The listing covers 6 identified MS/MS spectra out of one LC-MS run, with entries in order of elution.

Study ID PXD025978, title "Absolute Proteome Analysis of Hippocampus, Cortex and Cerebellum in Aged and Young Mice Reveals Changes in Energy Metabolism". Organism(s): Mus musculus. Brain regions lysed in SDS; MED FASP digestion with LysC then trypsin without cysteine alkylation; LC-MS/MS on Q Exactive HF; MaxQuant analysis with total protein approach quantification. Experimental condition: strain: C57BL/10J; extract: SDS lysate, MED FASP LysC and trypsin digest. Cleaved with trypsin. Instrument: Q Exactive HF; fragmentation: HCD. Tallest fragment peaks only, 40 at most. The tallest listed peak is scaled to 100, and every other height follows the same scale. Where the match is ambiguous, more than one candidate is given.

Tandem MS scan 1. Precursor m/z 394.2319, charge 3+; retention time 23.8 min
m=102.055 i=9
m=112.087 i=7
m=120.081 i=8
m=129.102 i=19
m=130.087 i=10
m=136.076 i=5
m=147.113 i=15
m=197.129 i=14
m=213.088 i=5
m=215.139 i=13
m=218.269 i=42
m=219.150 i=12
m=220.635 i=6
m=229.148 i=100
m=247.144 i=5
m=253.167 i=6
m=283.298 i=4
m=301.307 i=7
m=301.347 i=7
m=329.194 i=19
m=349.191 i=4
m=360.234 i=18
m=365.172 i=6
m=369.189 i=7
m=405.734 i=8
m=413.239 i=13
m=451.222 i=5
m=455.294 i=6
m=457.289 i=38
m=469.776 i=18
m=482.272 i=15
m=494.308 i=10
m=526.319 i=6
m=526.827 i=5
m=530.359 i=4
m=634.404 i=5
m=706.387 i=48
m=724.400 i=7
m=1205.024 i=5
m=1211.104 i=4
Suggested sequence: ELLRPDPGRK [0.99]
Modifications: none
Protein's organism: Mus musculus
Marked peaks:
m/z 147.113: y1
m/z 360.234: y3
m/z 457.289: y4
m/z 229.148: y4 2+
m/z 413.239: y7 2+
m/z 469.776: y8 2+
m/z 526.319: y9 2+
m/z 724.400: b6
m/z 129.102: y1-H2O
m/z 130.087: y1-NH3
m/z 220.635: y4-NH3 2+
m/z 494.308: b4-H2O
m/z 706.387: b6-H2O
m/z 102.055: a1
m/z 215.139: a2
m/z 213.088: int(PD)
m/z 369.189: int(RPD)
m/z 482.272: int(LRPD)
m/z 112.087: immonium R-NH3

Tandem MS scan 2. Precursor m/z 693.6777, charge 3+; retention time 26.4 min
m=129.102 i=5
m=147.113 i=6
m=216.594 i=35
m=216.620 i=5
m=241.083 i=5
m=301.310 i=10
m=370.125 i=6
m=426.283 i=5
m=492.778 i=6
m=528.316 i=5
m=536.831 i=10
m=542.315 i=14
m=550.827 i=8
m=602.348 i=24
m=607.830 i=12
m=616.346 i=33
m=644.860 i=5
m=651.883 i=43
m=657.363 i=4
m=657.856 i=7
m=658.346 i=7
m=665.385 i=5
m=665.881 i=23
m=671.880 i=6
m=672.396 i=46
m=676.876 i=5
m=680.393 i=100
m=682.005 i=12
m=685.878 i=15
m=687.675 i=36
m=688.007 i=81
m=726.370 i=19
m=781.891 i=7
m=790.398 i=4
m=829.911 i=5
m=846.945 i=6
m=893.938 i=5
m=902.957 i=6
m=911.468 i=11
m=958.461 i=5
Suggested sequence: QEELQHLEQQRQQQEK [0.90]
Modifications: none
Protein's organism: Mus musculus
Marked peaks:
m/z 147.113: y1
m/z 726.370: y11 2+
m/z 790.398: y12 2+
m/z 846.945: y13 2+
m/z 911.468: y14 2+
m/z 129.102: y1-H2O
m/z 781.891: y12-NH3 2+
m/z 902.957: y14-NH3 2+
m/z 241.083: b2-NH3
m/z 370.125: b3-NH3
m/z 829.911: b13-NH3 2+
m/z 893.938: b14-NH3 2+
m/z 958.461: b15-NH3 2+
m/z 687.675: parent-H2O 3+
m/z 688.007: parent-NH3 3+

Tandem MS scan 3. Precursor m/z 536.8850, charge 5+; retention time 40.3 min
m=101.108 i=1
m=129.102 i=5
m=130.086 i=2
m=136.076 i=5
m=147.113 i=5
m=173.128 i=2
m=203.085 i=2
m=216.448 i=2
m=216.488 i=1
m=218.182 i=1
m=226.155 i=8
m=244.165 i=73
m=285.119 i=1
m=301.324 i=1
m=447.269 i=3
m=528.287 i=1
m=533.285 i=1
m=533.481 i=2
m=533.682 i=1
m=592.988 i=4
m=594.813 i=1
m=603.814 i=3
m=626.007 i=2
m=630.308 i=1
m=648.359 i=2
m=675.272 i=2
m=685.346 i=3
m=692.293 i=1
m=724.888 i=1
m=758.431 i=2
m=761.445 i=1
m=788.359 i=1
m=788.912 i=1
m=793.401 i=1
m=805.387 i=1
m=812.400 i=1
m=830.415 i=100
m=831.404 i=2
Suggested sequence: QERDYLVSLQHQRQEQRPLEK [0.90]
Modifications: none
Protein's organism: Mus musculus
Marked peaks:
m/z 147.113: y1
m/z 724.888: y11 2+
m/z 788.912: y12 2+
m/z 592.988: y14 3+
m/z 626.007: y15 3+
m/z 692.293: b5
m/z 805.387: b6
m/z 685.346: b11 2+
m/z 129.102: y1-H2O
m/z 130.086: y1-NH3
m/z 675.272: b5-NH3
m/z 788.359: b6-NH3
m/z 533.285: parent-H2O 5+
m/z 533.481: parent-NH3 5+
m/z 101.108: immonium K
m/z 136.076: immonium Y
m/z 533.682: parent-NH3 5+ isotope

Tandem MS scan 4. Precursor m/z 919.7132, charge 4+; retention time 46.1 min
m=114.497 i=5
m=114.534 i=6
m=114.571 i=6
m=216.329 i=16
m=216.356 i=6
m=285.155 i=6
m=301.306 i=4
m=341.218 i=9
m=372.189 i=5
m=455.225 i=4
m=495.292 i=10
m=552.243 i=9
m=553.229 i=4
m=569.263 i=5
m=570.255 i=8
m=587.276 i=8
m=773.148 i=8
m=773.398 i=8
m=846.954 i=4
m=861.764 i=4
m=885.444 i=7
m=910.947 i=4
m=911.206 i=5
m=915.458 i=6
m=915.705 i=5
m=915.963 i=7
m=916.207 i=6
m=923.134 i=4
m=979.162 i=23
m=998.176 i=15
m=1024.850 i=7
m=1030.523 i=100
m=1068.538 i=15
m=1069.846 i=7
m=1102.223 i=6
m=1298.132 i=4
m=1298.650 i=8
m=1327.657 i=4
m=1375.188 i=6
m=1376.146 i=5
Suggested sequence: IGNSTNPGPALATNPQNAASRRTPNNPGNPSNPGPPK [0.90]
Modifications: none
Protein's organism: Mus musculus
Marked peaks:
m/z 341.218: y3
m/z 495.292: y5
m/z 861.764: y25 3+
m/z 1327.657: y26 2+
m/z 885.444: y26 3+
m/z 923.134: y27 3+
m/z 979.162: y29 3+
m/z 998.176: y30 3+
m/z 1030.523: y31 3+
m/z 1068.538: y32 3+
m/z 1102.223: y33 3+
m/z 285.155: b3
m/z 372.189: b4
m/z 587.276: b6
m/z 1375.188: y27-H2O 2+
m/z 455.225: b5-H2O
m/z 569.263: b6-H2O
m/z 570.255: b6-NH3
m/z 915.458: parent-NH3 4+
m/z 915.705: parent-NH3 4+ isotope
m/z 915.963: parent-NH3 4+ 2nd isotope
m/z 916.207: parent-NH3 4+ 3rd isotope

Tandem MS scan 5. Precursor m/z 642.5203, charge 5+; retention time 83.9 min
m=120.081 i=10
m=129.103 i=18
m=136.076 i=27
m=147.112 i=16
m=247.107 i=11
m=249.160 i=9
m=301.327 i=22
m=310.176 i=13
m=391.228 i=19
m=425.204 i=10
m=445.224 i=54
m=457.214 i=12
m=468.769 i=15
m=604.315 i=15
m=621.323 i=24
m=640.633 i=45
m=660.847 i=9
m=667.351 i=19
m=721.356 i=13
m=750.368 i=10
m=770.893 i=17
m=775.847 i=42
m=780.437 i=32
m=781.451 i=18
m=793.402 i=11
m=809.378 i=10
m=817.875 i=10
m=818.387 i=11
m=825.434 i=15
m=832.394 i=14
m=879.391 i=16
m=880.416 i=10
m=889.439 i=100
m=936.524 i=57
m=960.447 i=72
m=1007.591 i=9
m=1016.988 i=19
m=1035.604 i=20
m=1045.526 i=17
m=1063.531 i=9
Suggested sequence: VTQREHSNEHVTESVADLLALEEPVDYK [0.90]
Modifications: none
Protein's organism: Mus musculus
Marked peaks:
m/z 147.112: y1
m/z 310.176: y2
m/z 425.204: y3
m/z 621.323: y5
m/z 750.368: y6
m/z 1063.531: y9
m/z 817.875: b14 2+
m/z 960.447: b17 2+
m/z 640.633: b17 3+
m/z 1016.988: b18 2+
m/z 129.103: y1-H2O
m/z 1045.526: y9-H2O
m/z 136.076: immonium Y

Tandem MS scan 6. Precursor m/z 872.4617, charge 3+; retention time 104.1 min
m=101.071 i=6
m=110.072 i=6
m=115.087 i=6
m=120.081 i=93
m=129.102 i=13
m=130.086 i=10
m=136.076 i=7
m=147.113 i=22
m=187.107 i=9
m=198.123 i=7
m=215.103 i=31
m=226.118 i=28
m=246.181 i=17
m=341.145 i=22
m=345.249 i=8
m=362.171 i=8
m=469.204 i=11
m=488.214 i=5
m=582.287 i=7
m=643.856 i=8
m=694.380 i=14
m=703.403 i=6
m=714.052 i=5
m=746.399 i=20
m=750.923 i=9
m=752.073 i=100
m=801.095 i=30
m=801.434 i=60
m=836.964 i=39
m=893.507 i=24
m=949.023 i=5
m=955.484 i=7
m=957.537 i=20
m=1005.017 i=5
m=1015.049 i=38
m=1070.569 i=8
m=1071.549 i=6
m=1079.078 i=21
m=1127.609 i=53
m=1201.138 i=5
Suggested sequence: VDFPQDQLATLTGRIQEAGTEVVK [0.99]
Modifications: none
Protein's organism: Mus musculus
Marked peaks:
m/z 147.113: y1
m/z 246.181: y2
m/z 345.249: y3
m/z 703.403: y7
m/z 643.856: y12 2+
m/z 694.380: y13 2+
m/z 750.923: y14 2+
m/z 836.964: y16 2+
m/z 893.507: y17 2+
m/z 957.537: y18 2+
m/z 1015.049: y19 2+
m/z 1079.078: y20 2+
m/z 1127.609: y21 2+
m/z 752.073: y21 3+
m/z 1201.138: y22 2+
m/z 801.095: y22 3+
m/z 215.103: b2
m/z 362.171: b3
m/z 1071.549: b20 2+
m/z 129.102: y1-H2O
m/z 130.086: y1-NH3
m/z 949.023: y18-NH3 2+
m/z 1070.569: y20-NH3 2+
m/z 187.107: a2
m/z 198.123: int(PQ-CO)
m/z 226.118: int(PQ)
m/z 341.145: int(PQD)
m/z 469.204: int(PQDQ)
m/z 488.214: int(DFPQ)
m/z 582.287: int(PQDQL)
m/z 101.071: immonium Q
m/z 120.081: immonium F
m/z 801.434: y22 3+ isotope